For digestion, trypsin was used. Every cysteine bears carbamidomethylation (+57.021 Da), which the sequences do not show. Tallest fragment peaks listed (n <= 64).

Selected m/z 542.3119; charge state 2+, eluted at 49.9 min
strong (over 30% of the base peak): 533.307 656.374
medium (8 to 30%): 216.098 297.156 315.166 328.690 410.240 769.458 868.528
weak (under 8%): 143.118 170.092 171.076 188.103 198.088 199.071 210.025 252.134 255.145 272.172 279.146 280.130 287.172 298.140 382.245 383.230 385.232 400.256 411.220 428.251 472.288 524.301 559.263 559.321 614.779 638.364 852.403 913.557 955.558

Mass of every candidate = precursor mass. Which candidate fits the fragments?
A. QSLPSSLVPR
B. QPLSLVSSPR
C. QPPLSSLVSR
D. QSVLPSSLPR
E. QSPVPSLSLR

The answer is D.

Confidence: 0.99
Annotated peaks: 272.172: y2; 472.288: y4; 559.321: y5; 656.374: y6; 328.690: y6++; 769.458: y7; 385.232: y7++; 868.528: y8; 955.558: y9; 216.098: b2; 315.166: b3; 428.251: b4; 255.145: y2-NH3; 638.364: y6-H2O; 198.088: b2-H2O; 199.071: b2-NH3; 297.156: b3-H2O; 298.140: b3-NH3; 410.240: b4-H2O; 411.220: b4-NH3; 188.103: a2; 287.172: a3; 400.256: a4; 533.307: precursor-H2O++